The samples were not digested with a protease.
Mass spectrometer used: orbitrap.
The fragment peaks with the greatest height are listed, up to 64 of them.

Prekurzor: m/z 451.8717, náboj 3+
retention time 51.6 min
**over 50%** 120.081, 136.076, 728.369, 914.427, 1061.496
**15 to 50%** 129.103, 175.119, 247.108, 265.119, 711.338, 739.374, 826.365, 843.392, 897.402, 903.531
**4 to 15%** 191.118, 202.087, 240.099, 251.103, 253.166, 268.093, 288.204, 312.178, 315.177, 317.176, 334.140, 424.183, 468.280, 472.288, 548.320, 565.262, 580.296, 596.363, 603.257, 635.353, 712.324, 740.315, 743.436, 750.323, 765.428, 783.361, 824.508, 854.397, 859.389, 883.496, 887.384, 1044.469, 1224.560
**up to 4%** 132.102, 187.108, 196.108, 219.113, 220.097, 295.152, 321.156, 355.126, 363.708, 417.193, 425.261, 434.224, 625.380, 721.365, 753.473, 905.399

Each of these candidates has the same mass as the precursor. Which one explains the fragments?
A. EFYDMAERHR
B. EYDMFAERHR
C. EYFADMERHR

C, that is, EYFADMERHR.

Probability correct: 99%
Peak annotations:
imm F: 120.081
imm Y: 136.076
y1: 175.119
internal FA-CO: 191.118
internal FA: 219.113
a2: 265.119
y2-NH3: 295.152
y2: 312.178
internal FAD: 334.140
internal MER: 417.193
y3: 468.280
y4-NH3: 580.296
y5-NH3: 711.338
y5: 728.369
y6-NH3: 826.365
y6: 843.392
y7-NH3: 897.402
y7: 914.427
y8-NH3: 1044.469
y8: 1061.496
y9: 1224.560